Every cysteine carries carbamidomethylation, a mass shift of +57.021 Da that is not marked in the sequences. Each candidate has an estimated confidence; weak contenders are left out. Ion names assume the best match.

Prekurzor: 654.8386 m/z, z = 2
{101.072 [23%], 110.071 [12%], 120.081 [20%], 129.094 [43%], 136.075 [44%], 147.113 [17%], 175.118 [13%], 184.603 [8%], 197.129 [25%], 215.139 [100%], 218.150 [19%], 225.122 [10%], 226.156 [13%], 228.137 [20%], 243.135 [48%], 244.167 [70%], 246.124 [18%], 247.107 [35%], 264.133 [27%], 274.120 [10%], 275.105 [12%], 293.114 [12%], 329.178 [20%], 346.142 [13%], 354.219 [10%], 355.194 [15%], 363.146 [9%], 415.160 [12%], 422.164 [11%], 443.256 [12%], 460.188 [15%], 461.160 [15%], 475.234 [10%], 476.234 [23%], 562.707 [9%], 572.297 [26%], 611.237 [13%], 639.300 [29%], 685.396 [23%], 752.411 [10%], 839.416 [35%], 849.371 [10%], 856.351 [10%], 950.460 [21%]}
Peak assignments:
y1	147.113
y2	218.150
y4	476.234
y5	639.300
y7	839.416
b2	243.135
y8-H2O++	475.234
b2-H2O	225.122
a2	215.139
imm. Q	101.072
imm. Y	136.075
Top hit: EIVQSIYEEAK
Confidence: secure, 99%
Elemental formula: C58H93N13O21; Calculated mass: 1307.6609 Da; Matched intensity: 38%; Cleavages seen: 6 of 10; From protein: Single-stranded-DNA-specific exonuclease RecJ (recJ, A0A0H2ZRL7); Taxon: Streptococcus pneumoniae; Neutral mass: 1307.663 Da; Order not shown by the fragments: E1-I2, V3-Q4, S5-I6

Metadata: The study's record names Streptococcus pneumoniae TIGR4 and Streptococcus pneumoniae D39. Digestion of the proteins employed trypsin. Tandem mass spectra were obtained on Q Exactive HF.